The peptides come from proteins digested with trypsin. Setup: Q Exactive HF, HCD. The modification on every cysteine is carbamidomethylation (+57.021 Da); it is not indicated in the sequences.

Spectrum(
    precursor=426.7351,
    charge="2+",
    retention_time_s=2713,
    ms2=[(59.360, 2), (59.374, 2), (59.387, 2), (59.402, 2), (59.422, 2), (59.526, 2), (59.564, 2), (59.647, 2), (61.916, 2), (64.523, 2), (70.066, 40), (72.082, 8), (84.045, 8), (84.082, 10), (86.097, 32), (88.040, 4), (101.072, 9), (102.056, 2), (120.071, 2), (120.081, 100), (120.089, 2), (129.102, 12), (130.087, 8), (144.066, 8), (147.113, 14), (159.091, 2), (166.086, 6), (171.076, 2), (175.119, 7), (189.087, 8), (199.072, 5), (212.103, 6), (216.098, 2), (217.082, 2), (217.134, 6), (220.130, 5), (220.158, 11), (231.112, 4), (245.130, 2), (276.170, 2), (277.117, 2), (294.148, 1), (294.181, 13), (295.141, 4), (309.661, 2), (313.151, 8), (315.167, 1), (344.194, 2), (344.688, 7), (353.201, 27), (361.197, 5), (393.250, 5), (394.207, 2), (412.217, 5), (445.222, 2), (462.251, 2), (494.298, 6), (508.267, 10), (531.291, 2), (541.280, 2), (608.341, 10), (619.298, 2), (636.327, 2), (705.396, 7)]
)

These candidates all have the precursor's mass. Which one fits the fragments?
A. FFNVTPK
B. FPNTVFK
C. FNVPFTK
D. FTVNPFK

Which one? B, FPNTVFK. For the b and y ions, the match counts are 4 for A, 8 for B, 3 for C and 4 for D.

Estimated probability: 99%
Fragment ions: immonium F at 120.081, immonium P at 70.066, y6^2+ at 353.201, y1 at 147.113, y2 at 294.181, y1-H2O at 129.102, immonium K-NH3 at 84.082, y5 at 608.341, int(PNT) at 313.151, immonium V at 72.082, y1-NH3 at 130.087, y6 at 705.396, y6-NH3^2+ at 344.688, int(PN) at 212.103, a2 at 217.134, y4 at 494.298, int(PNTV) at 412.217, y3 at 393.250, int(PNT-H2O) at 295.141, int(NT) at 216.098, b2 at 245.130, b5-H2O at 541.280, y2-H2O at 276.170, y6-H2O^2+ at 344.194, int(NTV) at 315.167